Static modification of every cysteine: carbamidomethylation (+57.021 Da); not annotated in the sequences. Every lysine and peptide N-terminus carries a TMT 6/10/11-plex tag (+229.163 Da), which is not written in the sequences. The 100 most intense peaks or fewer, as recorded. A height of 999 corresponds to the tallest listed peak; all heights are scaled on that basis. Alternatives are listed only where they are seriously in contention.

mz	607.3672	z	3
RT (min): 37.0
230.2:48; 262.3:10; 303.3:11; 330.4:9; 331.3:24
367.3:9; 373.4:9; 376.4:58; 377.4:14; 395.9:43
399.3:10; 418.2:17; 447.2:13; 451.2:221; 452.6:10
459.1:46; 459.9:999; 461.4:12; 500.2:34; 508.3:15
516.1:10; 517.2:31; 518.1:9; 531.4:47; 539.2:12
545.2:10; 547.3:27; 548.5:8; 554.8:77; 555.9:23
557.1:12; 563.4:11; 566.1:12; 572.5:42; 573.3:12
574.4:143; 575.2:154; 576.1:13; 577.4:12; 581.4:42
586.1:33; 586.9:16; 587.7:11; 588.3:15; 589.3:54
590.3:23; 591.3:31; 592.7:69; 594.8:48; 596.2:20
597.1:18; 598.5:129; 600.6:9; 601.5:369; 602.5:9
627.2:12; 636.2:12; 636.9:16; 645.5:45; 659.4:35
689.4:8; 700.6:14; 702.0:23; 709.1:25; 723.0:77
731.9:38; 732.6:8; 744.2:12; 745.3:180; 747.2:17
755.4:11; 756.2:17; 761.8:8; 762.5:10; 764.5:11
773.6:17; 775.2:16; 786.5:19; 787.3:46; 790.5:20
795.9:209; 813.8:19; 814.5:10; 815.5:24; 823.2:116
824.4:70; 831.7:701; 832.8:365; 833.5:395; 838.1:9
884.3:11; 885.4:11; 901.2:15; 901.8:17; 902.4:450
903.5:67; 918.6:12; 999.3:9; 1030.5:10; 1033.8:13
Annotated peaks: y1 +K at 376.4 | y3 +GK at 790.5 | y3^2+ at 395.9 | y4^2+ +Q at 459.9 | y6^2+ +QD at 581.4 | y7^2+ +Q at 645.5 | y8^2+ +L at 702.0 | y9^2+ +S at 745.3 | b1 +T at 331.3 | b3 +SL at 531.4 | b4 +Q at 659.4 | b5 +Q at 787.3 | b6 +D at 902.4 | b9^2+ +QGK at 723.0 | precursor-18^3+ at 601.5 | y1 isotope at 377.4 | b6 isotope at 903.5
Top hit: TSLQQDQGKK
Confidence: 0.99
Elemental formula: C70[13C]12H141N18[15N]3O24 | Calculated mass: 1819.0772 Da | Precursor error: +1.4 ppm | From protein: E3 ubiquitin-protein ligase MYCBP2 (Mycbp2, Q7TPH6) | Protein's organism: Mus musculus | Observed mass: 1819.080 Da

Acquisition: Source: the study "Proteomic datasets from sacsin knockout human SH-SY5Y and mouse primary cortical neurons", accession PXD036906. Species of origin: Mus musculus. Digestion protease: trypsin. Fragmentation: CID. Fragment tolerance: 0.5 m/z.